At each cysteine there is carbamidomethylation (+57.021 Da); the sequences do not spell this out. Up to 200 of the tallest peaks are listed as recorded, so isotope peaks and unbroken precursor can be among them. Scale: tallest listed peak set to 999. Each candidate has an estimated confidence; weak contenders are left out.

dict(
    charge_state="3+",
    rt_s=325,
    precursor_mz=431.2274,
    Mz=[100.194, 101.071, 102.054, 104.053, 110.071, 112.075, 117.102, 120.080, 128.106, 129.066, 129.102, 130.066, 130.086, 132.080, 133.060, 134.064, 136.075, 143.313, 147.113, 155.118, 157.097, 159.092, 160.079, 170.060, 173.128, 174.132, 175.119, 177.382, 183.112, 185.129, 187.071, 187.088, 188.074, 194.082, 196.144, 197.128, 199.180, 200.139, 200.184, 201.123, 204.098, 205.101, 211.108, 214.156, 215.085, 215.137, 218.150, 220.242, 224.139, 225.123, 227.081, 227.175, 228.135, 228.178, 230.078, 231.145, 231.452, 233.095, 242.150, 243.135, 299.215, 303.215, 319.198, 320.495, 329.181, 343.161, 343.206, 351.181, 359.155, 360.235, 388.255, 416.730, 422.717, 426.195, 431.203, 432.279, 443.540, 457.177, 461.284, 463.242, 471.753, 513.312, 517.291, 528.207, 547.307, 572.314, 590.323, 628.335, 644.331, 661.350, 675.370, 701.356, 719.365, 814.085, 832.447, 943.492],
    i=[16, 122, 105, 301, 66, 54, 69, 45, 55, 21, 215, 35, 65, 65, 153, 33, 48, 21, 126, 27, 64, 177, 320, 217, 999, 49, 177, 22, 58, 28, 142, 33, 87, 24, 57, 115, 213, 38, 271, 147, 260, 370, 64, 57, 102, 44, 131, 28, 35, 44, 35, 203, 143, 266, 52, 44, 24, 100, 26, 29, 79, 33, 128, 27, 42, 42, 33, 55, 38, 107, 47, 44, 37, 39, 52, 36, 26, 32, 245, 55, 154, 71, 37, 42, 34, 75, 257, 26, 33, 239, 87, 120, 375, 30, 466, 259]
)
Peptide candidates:
* MTVQLEETGKR (prob. 99%)
Modifications: none; Chemical formula: C53H94N16O19S; Theoretical neutral mass: 1290.6602 Da; Explained intensity: 34%; Bonds covered: 8 of 10; Neutral mass: 1290.660 Da; Residues the ladder does not order: M1-T2, V3-Q4
Fragment matches: 101.071 is imm Q, 102.054 is imm E, 104.053 is imm M, 175.119 is y1, 205.101 is a2, 215.085 is b2-H2O, 231.145 is y4^2+, 233.095 is b2, 303.215 is y2, 329.181 is int(TVQ), 343.206 is y3-NH3, 351.181 is y6-H2O^2+, 360.235 is y3, 416.730 is y7^2+, 461.284 is y4, 471.753 is y8-H2O^2+, 572.314 is y5-H2O, 590.323 is y5, 701.356 is y6-H2O, 719.365 is y6, 832.447 is y7, 943.492 is y8-NH3

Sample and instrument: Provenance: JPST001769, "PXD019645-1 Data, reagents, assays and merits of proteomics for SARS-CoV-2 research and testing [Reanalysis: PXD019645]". Protease: trypsin. Source instrument: Orbitrap Fusion Lumos.